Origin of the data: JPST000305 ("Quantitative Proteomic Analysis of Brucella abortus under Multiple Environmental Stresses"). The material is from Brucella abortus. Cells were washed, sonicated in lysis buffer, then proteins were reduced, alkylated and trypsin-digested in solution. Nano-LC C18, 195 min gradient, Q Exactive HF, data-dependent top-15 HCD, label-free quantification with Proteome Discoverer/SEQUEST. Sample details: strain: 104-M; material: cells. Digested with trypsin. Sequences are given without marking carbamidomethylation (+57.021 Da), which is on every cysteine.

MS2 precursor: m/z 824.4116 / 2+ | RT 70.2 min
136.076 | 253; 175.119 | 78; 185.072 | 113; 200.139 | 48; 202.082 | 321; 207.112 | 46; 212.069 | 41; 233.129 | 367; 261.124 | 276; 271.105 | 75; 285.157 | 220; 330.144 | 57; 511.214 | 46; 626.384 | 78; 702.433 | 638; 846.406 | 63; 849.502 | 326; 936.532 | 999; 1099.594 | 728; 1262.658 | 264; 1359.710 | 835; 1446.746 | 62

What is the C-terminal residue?
The residue is arginine (R).

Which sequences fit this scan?
NSSPYYSFPAFLVR
Reliability: 99%
Other candidates: none

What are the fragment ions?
{"136.076": "immonium Y", "175.119": "y1", "202.082": "b2", "233.129": "int. PY-CO", "261.124": "int. PY", "271.105": "b3-H2O", "702.433": "y6", "849.502": "y7", "936.532": "y8", "1099.594": "y9", "1262.658": "y10", "1359.710": "y11", "1446.746": "y12"}

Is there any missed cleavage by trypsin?
None were missed.

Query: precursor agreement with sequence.
The calculated value is m/z 824.4119, and the resulting error is -0.4 ppm.

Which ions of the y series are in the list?
y1, y6, y7, y8, y9, y10, y11 and y12.

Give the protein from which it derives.
Hypothetical sulfate ABC transporter, sulfate-binding protein (BruAb1_1330, Q57CH1), residues 112 to 125.